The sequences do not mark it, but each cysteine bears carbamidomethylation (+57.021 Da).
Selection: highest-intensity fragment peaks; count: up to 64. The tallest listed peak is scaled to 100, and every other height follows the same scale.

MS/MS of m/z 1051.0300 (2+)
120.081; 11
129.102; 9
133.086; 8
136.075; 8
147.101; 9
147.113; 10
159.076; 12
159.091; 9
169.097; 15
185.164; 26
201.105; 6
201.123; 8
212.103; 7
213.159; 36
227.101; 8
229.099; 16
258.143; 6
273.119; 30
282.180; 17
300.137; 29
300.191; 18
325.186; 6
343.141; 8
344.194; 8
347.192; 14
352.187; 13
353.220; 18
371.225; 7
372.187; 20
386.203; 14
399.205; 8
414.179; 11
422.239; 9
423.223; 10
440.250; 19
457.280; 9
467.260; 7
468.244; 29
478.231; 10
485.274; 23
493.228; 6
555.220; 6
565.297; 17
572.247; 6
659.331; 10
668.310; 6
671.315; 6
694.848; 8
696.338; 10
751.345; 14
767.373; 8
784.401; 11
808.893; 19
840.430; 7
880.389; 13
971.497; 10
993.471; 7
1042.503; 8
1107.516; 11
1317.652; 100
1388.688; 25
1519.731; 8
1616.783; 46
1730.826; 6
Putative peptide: VLSANPMAPLNIECLMAEK
Assignment confidence: 0.99
Runners-up: none
Molecular formula: C90H153N23O28S3
Calculated mass: 2100.0418 Da
Intensity explained: 77%
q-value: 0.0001
Precursor neutral mass: 2100.045 Da
Residues whose order the peaks leave open: V1-L2, P9-L10, C14-L15, A17-E18
Peak annotations: 129.102 is y1-H2O, 147.113 is y1, 159.076 is int SA, 169.097 is int AP, 185.164 is a2, 201.105 is int PM-CO, 201.123 is int LS, 212.103 is int NP, 213.159 is b2, 229.099 is int PM, 258.143 is y2-H2O, 273.119 is int SAN, 282.180 is b3-H2O, 300.137 is int PMA, 300.191 is b3, 325.186 is int PLN, 343.141 is int NPM, 347.192 is y3, 353.220 is b4-H2O, 371.225 is b4, 386.203 is int LSAN, 414.179 is int ANPM, 467.260 is b5-H2O, 468.244 is b5-NH3, 478.231 is y4, 485.274 is b5, 565.297 is b6-NH3, 659.331 is y11(2+), 694.848 is y12(2+), 696.338 is b7-NH3, 751.345 is y6, 767.373 is b8-NH3, 784.401 is b8, 808.893 is y14(2+), 880.389 is y7, 993.471 is y8, 1107.516 is y9, 1317.652 is y11, 1388.688 is y12, 1519.731 is y13, 1616.783 is y14, 1730.826 is y15

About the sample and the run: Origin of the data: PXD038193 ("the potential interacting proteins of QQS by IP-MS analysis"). The specimen is from Arabidopsis thaliana. Sample details: material: anthers; time: flower stage 12-15; genotype: wild type; extract: anti-FLAG immunoprecipitation. Proteolysis was carried out with trypsin. Spectra from LTQ, fragmentation method HCD.